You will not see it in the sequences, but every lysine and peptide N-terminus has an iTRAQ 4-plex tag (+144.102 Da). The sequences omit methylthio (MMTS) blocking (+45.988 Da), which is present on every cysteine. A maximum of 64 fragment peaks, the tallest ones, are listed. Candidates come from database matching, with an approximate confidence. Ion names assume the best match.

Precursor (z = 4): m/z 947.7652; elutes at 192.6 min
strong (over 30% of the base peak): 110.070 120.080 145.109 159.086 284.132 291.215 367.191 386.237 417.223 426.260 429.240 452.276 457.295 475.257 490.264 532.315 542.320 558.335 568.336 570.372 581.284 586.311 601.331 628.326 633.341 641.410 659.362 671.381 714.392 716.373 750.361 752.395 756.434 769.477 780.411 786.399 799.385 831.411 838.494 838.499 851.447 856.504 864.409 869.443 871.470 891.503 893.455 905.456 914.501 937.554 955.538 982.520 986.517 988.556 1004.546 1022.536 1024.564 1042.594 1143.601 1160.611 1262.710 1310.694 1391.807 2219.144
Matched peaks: 417.223 -> y(3); 716.373 -> y(6); 831.411 -> y(7); 982.520 -> y(17)++; 2219.144 -> y(20); 457.295 -> b(3); 570.372 -> b(4); 641.410 -> b(5); 769.477 -> b(6); 856.504 -> b(7); 1042.594 -> b(9); 1310.694 -> y(11)-H2O; 838.494 -> b(7)-H2O; 937.554 -> b(8)-H2O; 110.070 -> imm. H; 145.109 -> intact tag
Sequence: QLALAQSVSTAGQAVAALLQAAHDLLRDDIADNQR
Estimated confidence: 90%
Mods: only the fixed ones
Calculated monoisotopic mass: 3787.0098 Da
Mass error: +5.8 ppm
Matched intensity: 33%
Bond coverage: 11 of 34
Neutral mass: 3787.032 Da

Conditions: The sample material stems from Acidithiobacillus ferrooxidans ATCC 53993. Conditions of this sample: strain: ATCC 53993; material: cells; itraq mix: control (114), adapted to 100 mM CdSO4 (115), 60 min shock in 75 mM CdSO4 (116). The digesting enzyme was trypsin. Measured on TripleTOF 5600.